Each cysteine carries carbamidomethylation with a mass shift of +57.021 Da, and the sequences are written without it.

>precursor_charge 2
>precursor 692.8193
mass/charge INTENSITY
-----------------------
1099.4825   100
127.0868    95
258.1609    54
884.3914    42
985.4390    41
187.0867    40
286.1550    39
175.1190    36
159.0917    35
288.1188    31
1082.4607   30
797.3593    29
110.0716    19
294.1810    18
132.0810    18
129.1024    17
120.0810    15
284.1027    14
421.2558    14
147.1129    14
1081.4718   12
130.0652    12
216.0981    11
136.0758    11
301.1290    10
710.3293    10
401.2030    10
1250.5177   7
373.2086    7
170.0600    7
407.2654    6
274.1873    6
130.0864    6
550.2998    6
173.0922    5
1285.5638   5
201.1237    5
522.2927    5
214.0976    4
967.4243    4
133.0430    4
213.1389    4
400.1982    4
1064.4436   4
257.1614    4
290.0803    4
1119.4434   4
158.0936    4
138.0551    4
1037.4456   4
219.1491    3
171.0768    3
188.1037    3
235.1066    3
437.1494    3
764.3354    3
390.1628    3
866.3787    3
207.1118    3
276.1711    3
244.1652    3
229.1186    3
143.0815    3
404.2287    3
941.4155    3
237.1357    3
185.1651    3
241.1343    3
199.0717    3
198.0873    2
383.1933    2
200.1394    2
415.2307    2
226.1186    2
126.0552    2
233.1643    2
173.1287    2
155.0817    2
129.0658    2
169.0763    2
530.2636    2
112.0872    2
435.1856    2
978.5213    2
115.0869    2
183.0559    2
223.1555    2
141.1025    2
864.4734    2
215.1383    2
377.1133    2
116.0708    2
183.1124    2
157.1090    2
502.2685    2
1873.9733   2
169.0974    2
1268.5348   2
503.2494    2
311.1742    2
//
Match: VWNTSSCEFVR
Probability: 99%
Could also be: -
Modifications: only the fixed ones
Formula: C60H89N17O19S
Calculated monoisotopic mass: 1383.6241 Da
Error: -0.1 ppm
Intensity explained: 54%
Backbone bonds with an ion: 10 of 10
Order not shown by the fragments: none
Fragment assignments: y1+ = 175.1190, y2+ = 274.1873, y3+ = 421.2558, y4+ = 550.2998, y5+ = 710.3293, y6+ = 797.3593, y7+ = 884.3914, y8+ = 985.4390, y9+ = 1099.4825, y10+ = 1285.5638, b2+ = 286.1550, b3+ = 400.1982, y1-H2O+ = 157.1090, y1-NH3+ = 158.0936, y2-NH3+ = 257.1614, y3-NH3+ = 404.2287, y7-H2O+ = 866.3787, y8-H2O+ = 967.4243, y9-H2O+ = 1081.4718, y9-NH3+ = 1082.4607, y10-NH3+ = 1268.5348, a2+ = 258.1609, internal-NT-CO = 188.1037, internal-NT-H2O = 198.0873, internal-NT = 216.0981, internal-CE = 290.0803, internal-WN = 301.1290, internal-SCE = 377.1133, internal-NTSS = 390.1628, internal-CEF = 437.1494, Imm-R-NH3 = 112.0872, Imm-F = 120.0810, Imm-C(cam) = 133.0430, Imm-W = 159.0917

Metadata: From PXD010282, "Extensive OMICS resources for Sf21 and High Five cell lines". Species in the dataset: Spodoptera frugiperda and Trichoplusia ni. Proteolytic enzyme: trypsin. These are deconvoluted peaks, so an ion of higher charge, the precursor included, can appear at its 1+ m/z.